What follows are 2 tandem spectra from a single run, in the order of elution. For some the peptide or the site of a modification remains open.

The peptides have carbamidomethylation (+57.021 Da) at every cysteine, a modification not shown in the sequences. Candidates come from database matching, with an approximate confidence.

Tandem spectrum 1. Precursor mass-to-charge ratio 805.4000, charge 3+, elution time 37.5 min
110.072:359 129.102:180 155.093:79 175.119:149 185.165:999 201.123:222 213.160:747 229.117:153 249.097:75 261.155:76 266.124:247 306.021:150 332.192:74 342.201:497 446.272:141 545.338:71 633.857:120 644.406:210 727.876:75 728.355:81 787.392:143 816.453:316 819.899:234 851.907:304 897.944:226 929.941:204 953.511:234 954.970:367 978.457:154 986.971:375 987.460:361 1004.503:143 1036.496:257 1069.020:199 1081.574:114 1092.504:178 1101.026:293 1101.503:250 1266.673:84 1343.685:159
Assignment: IVEVNGVCM(+15.99)EGKQHGDVVSAIR picked at isotope +1, more likely than not, 75%; or IVEVN(+0.98)GVCM(+15.99)EGKQHGDVVSAIR, less likely, 25%
Species: Homo sapiens
Labelled peaks (top candidate):
110.072 359 Imm-H
129.102 180 unassigned
155.093 79 unassigned
175.119 149 y1
185.165 999 a2
201.123 222 internal VE-CO
213.160 747 b2
229.117 153 internal VE
249.097 75 unassigned
261.155 76 unassigned
266.124 247 internal QH
306.021 150 unassigned
332.192 74 unassigned
342.201 497 b3
446.272 141 y4
545.338 71 y5
633.857 120 y12^2+
644.406 210 y6
727.876 75 unassigned
728.355 81 unassigned
787.392 143 unassigned
816.453 316 y8
819.899 234 y15-CH4SO^2+
851.907 304 y15^2+
897.944 226 y17-CH4SO^2+
929.941 204 y17^2+
953.511 234 y9
954.970 367 y18-CH4SO^2+
978.457 154 y18-NH3^2+
986.971 375 y18^2+
987.460 361 unassigned
1004.503 143 y19-CH4SO^2+
1036.496 257 y19^2+
1069.020 199 y20-CH4SO^2+
1081.574 114 y10
1092.504 178 y20-NH3^2+
1101.026 293 y20^2+
1101.503 250 unassigned
1266.673 84 y12
1343.685 159 unassigned

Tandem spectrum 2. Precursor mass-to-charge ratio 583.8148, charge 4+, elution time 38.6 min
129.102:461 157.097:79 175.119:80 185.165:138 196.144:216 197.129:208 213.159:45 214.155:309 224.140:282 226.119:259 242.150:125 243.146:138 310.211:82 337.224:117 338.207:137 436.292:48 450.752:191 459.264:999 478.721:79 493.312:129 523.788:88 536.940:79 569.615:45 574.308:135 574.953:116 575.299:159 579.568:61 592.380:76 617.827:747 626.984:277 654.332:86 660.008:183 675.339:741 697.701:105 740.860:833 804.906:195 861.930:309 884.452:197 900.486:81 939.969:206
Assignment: QLIVGVNKMDSTEPPYSQK(+42.05)R, more likely than not, 80%
Labelled peaks:
129.102 461 internal VG-CO
157.097 79 internal VG
175.119 80 y1
185.165 138 internal IV-CO
196.144 216 unassigned
197.129 208 unassigned
213.159 45 internal IV
214.155 309 a2
224.140 282 b2-H2O
226.119 259 unassigned
242.150 125 b2
243.146 138 internal NK
310.211 82 unassigned
337.224 117 b3-H2O
338.207 137 b3-NH3
436.292 48 b4-H2O
450.752 191 y7-NH3^2+
459.264 999 y7^2+
478.721 79 unassigned
493.312 129 b5-H2O
523.788 88 y8^2+
536.940 79 y13^3+
569.615 45 unassigned
574.308 135 y9^2+
574.953 116 y14^3+
575.299 159 unassigned
579.568 61 unassigned
592.380 76 b6-H2O
617.827 747 y10^2+
626.984 277 y16^3+
654.332 86 unassigned
660.008 183 y17^3+
675.339 741 y11^2+
697.701 105 y18^3+
740.860 833 y12^2+
804.906 195 y13^2+
861.930 309 y14^2+
884.452 197 unassigned
900.486 81 y7-NH3
939.969 206 y16^2+

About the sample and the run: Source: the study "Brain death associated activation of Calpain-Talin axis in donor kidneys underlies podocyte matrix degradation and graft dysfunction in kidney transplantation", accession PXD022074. The sample analysed here came from Homo sapiens. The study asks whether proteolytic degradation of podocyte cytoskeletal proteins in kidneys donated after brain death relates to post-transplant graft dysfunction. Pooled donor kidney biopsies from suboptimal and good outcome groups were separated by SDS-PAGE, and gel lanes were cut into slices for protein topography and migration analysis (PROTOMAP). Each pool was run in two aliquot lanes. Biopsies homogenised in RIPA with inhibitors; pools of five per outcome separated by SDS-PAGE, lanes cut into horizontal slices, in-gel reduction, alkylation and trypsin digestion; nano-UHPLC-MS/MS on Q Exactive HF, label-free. Recorded for this sample: run type: fraction series; material: kidney cortex biopsy, pooled; fraction: gel slice 14. Proteolysis was carried out with trypsin. Data were collected on Q Exactive HF.